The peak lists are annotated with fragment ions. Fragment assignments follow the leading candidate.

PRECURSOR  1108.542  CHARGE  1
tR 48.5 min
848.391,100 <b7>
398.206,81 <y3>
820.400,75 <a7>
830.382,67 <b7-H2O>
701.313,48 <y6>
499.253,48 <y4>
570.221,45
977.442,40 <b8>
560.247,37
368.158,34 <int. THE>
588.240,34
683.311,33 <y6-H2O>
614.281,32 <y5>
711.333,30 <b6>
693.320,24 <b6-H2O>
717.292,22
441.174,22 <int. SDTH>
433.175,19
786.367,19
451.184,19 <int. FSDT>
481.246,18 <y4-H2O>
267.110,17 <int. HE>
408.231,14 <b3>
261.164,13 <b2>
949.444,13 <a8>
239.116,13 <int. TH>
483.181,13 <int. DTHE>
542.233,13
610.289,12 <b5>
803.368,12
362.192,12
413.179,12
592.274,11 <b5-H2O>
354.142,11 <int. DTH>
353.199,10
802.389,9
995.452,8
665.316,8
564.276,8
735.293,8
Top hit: FIFSDTHEL (high)
Modified residues: none; Molecular formula: C52H73N11O16; Theoretical neutral mass: 1107.5237 Da; Species: Homo sapiens; Order taken from the database: F1-I2

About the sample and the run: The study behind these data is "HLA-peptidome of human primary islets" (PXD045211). Species sampled: Homo sapiens. The study asks how interferon-alpha changes the HLA class I peptide repertoire presented by pancreatic beta cells, relevant to type 1 diabetes. This dataset holds the validation arm: HLA-I-bound peptides eluted from untreated primary human islet preparations from two non-diabetic donors, each injected twice. Protease digestion: not performed. MS used: timsTOF SCP.